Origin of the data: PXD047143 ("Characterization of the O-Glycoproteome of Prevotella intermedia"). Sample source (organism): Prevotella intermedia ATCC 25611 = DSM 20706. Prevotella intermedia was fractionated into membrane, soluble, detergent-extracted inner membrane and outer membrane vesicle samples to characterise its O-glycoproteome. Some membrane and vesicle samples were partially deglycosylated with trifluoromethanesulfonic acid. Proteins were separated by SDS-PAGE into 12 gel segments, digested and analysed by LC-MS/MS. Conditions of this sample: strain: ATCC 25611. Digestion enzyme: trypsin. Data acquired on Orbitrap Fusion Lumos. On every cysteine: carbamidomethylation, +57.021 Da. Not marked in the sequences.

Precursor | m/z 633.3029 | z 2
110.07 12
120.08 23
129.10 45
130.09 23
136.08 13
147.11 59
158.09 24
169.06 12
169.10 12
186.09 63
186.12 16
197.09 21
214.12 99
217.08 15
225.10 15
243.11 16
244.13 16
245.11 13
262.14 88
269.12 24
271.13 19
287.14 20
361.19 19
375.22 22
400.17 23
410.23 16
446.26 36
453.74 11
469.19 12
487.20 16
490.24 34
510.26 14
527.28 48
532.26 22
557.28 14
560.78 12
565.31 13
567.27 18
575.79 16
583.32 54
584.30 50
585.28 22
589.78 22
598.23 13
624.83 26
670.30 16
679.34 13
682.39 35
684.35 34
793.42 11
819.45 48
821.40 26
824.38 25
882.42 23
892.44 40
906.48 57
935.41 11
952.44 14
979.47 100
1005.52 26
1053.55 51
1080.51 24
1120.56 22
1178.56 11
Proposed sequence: NATPTE[+14.0157]QEAYK
How sure: 0.80
Next best: something unlisted (prob. 0.20)
Peaks accounted for: y1-H2O 129.10; y1-NH3 130.09; Imm-Y 136.08; y1 147.11; a2 158.09; b2-NH3 169.06; b2 186.09; b3-H2O 269.12; b3 287.14; y8++ 490.24; y4 510.26; y10-H2O++ 567.27; internal-PTE[+14.0157]QEA 670.30; y7 882.42; y8 979.47